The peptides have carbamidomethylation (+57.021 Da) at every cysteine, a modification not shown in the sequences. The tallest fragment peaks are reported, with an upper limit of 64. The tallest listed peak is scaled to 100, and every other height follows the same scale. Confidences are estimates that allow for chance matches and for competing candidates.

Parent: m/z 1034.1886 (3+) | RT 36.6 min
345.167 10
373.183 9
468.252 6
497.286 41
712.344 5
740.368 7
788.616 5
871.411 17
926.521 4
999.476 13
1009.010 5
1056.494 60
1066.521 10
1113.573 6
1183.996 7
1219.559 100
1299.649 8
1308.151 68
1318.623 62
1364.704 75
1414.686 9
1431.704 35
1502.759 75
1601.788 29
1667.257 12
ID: ESGVINEQNLAESKVALVYGQMNEPPGAR
Assignment confidence: 45%
Close rivals: ESGVINEQNIAESKVALVYGQMNEPPGAR 45%
Observed mass: 3099.544 Da
Explained peaks for the first candidate:
| m/z | ion |
|---|---|
| 468.252 | b(5)-H2O |
| 497.286 | y(5) |
| 740.368 | y(7) |
| 871.411 | y(8) |
| 999.476 | y(9) |
| 1009.010 | y(19) 2+ |
| 1056.494 | y(10) |
| 1066.521 | b(10)-H2O |
| 1113.573 | y(21)-H2O 2+ |
| 1219.559 | y(11) |
| 1299.649 | y(24)-NH3 2+ |
| 1308.151 | y(24) 2+ |
| 1318.623 | y(12) |
| 1364.704 | y(25) 2+ |
| 1414.686 | y(13)-NH3 |
| 1431.704 | y(13) |
| 1502.759 | y(14) |
| 1601.788 | y(15) |

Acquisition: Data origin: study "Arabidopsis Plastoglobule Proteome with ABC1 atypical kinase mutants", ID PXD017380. Sample origin: Arabidopsis thaliana. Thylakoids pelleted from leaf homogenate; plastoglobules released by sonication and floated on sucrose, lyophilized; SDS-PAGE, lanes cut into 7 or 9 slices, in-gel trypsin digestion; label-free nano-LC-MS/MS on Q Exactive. Recorded for this sample: strain: Col-0; time: 2.5 weeks growth; medium: soil, 16 hour photoperiod. The proteins had been digested by trypsin. MS used: Q Exactive.